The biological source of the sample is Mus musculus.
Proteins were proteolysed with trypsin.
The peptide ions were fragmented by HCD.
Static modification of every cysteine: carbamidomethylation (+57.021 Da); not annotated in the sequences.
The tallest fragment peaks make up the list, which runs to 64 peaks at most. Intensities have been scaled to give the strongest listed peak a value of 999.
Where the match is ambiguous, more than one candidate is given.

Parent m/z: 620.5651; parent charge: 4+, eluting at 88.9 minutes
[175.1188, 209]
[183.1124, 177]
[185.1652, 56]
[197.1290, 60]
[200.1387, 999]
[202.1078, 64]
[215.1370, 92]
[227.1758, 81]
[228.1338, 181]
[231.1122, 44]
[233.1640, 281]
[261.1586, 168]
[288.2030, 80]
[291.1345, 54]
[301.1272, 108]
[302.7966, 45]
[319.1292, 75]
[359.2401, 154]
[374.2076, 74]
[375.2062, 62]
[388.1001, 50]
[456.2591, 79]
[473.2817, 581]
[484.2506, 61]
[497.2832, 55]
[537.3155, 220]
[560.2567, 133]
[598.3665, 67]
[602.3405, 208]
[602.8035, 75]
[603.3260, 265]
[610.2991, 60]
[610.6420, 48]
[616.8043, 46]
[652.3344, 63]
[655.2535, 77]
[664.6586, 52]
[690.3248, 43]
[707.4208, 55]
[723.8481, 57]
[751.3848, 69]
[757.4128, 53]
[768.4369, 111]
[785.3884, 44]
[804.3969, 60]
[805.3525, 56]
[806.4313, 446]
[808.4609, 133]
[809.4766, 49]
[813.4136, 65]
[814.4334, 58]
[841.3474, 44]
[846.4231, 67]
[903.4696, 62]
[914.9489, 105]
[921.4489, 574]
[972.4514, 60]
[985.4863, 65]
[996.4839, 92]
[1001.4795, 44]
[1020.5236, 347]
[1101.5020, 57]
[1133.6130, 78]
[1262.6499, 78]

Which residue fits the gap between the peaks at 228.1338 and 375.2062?
The distance between the peaks is 147.0724, which fits the residue mass of phenylalanine (F), 147.0684.

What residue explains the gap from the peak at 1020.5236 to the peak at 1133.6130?
The spacing of 113.0894 matches leucine or isoleucine (L/I), whose residue mass is 113.0841.

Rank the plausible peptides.
NIFIYHEDGKEIVDWFNALR
Confidence in the match: almost certain, 99%
Runners-up: -

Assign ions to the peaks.
175.12 -> y1 +R | 288.20 -> y2 +L | 359.24 -> y3 +A | 473.28 -> y4 +N | 806.43 -> y6 +WF | 921.45 -> y7 +D | 1020.52 -> y8 +V | 1133.61 -> y9 +I | 1262.65 -> y10 +E | 846.42 -> y14++ | 914.95 -> y15++ +H | 610.30 -> y15+++ | 996.48 -> y16++ +Y | 664.66 -> y16+++ | 751.38 -> y18+++ +FI | 228.13 -> b2 +NI | 375.21 -> b3 +F | 456.26 -> y4-NH3 | 603.33 -> y5-NH3 | 200.14 -> a2 | 233.16 -> internal-IF-CO | 261.16 -> internal-IF | 301.13 -> internal-YH

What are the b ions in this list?
b2 and b3.